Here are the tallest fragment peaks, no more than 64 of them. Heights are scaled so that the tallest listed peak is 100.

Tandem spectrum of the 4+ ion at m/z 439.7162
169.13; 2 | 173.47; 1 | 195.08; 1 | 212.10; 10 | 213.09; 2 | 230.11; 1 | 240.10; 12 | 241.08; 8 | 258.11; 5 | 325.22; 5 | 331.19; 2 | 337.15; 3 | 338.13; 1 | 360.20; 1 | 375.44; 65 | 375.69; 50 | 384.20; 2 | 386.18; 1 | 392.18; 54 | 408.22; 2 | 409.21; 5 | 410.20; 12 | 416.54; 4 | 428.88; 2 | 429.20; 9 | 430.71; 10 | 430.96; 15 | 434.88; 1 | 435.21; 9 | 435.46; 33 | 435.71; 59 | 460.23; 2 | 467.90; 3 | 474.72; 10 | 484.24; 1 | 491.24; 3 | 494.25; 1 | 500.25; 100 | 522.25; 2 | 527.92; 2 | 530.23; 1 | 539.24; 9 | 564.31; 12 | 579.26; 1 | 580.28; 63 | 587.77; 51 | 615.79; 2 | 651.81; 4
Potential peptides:
1) QEPVKPEEGRDMANR: very strong
Chemical formula: C71H118N24O26S
Mass error: -0.7 ppm
Cleavages seen: 11 of 14
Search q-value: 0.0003
Protein match: Transforming protein RhoA (Rhoa, Q9QUI0)
Protein positions: 136-150
Neutral mass: 1754.836 Da
Order taken from the database: Q1-E2, G9-R10, A13-N14
Assigned peaks: y13(3+) = 500.25, y13(4+) = 375.44, parent-NH3(4+) isotope = 435.71, y10(3+) = 392.18, y10(2+) = 587.77, y13(4+) isotope = 375.69, parent-NH3(4+) = 435.46, y7(2+) = 410.20, b5-H2O = 564.31, b2-H2O = 240.10, y8(2+) = 474.72, y9(2+) = 539.24, parent-H2O(4+) = 435.21, b2-NH3 = 241.08, b2 = 258.11, int. PVK = 325.22, y11(2+) = 651.81, y12(3+) = 467.90, b3-H2O = 337.15, y4 = 491.24, b8-H2O(2+) = 460.23, b6-H2O(2+) = 331.19, b10(3+) = 384.20, b14(3+) = 527.92, b3-NH3 = 338.13, a2 = 230.11, y3 = 360.20, y9-H2O(2+) = 530.23, y10-NH3(2+) = 579.26, y11(3+) = 434.88

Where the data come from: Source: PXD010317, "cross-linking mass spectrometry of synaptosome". Sample source (organism): Mus musculus. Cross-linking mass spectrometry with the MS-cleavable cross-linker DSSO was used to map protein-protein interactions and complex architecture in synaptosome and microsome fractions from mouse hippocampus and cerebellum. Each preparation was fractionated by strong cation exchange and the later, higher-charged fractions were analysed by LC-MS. Synaptosomes/microsomes isolated by sucrose-gradient centrifugation, cross-linked with 1 mM DSSO, reduced, alkylated, Lys-C/trypsin digested, SCX fractionated; C18 reversed-phase LC on Orbitrap with CID-MS2-MS3-ETD-MS2 acquisition. Sample conditions: run type: fraction series; strain: C57BL/6; material: hippocampus; extract: synaptosome fraction; treatment: DSSO cross-linking; fraction: SCX fraction 19. The protein sample was treated with trypsin for digestion. How were the spectra acquired? On LTQ Orbitrap Elite, using CID.